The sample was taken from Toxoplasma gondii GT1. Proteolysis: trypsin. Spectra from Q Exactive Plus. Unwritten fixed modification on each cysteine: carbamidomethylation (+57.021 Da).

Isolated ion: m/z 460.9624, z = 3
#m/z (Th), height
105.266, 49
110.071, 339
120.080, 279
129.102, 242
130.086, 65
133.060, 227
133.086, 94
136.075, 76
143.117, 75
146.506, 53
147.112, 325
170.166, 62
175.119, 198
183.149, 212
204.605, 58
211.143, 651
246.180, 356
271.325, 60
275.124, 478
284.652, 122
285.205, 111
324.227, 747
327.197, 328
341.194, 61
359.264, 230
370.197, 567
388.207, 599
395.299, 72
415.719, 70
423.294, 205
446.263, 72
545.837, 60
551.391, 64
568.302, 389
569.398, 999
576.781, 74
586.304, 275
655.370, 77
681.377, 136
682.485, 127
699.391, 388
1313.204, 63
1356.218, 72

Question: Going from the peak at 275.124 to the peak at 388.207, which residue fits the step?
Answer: Here the gap is 113.083, a match for leucine or isoleucine (L/I) with its residue mass of 113.084.

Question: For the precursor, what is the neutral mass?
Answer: 1379.865 Da; that is (m/z − 1.00728) times 3.

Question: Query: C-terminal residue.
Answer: Lysine (K)

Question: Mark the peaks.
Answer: 147.112: y1 +K; 246.180: y2 +V; 359.264: y3 +L; 569.398: y5 +PL; 285.205: y5++; 682.485: y6 +L; 275.124: b2 +HH; 388.207: b3 +L; 586.304: b5 +PT; 699.391: b6 +L; 129.102: y1-H2O; 130.086: y1-NH3; 370.197: b3-H2O; 568.302: b5-H2O; 284.652: b5-H2O++; 681.377: b6-H2O; 341.194: b6-H2O++; 446.263: b8-H2O++; 183.149: internal-LP-CO; 211.143: internal-LP; 324.227: internal-LLP; 423.294: internal-PLLV; 110.071: immonium H

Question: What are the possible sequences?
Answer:
1. HHLPTLLPLLVK (very strong, 99%)

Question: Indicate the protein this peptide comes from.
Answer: HEAT repeat-containing protein (TGGT1_216590, S7UM02), residues 397 to 408.

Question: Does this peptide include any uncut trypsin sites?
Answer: None.